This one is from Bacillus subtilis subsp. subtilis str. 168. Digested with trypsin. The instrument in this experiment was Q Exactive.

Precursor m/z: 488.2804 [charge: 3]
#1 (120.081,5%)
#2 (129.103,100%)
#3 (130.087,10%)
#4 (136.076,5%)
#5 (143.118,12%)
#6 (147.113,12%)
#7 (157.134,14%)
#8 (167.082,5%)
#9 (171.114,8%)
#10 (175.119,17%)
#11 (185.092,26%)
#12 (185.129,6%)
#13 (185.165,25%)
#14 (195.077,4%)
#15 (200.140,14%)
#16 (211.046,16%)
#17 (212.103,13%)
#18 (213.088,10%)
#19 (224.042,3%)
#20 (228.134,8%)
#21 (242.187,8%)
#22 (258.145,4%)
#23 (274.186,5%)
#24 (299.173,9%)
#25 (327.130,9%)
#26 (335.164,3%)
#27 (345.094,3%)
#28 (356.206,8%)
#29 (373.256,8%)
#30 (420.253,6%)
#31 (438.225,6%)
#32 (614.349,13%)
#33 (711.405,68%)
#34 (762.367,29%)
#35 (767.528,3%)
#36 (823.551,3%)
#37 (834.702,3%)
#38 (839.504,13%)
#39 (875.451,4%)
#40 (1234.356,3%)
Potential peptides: {"DPNLAIKPPQLEK": "99%"}
Elemental formula: C66H111N17O20; Calculated mass: 1461.8191 Da; Explained intensity: 56%; Bonds covered: 6 of 12; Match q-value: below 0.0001; Taxon: Bacillus subtilis; Measured neutral mass: 1461.819 Da; Residues the ladder does not order: D1-P2, L4-I6, P9-E12
Peak annotations:
129.10 y1-H2O+
130.09 y1-NH3+
147.11 y1+
185.09 a2+
195.08 b2-H2O+
213.09 b2+
258.15 y2-H2O+
299.17 internal-NLA
327.13 b3+
356.21 y6++
420.25 y7++
614.35 y5+
711.41 y6+
839.50 y7+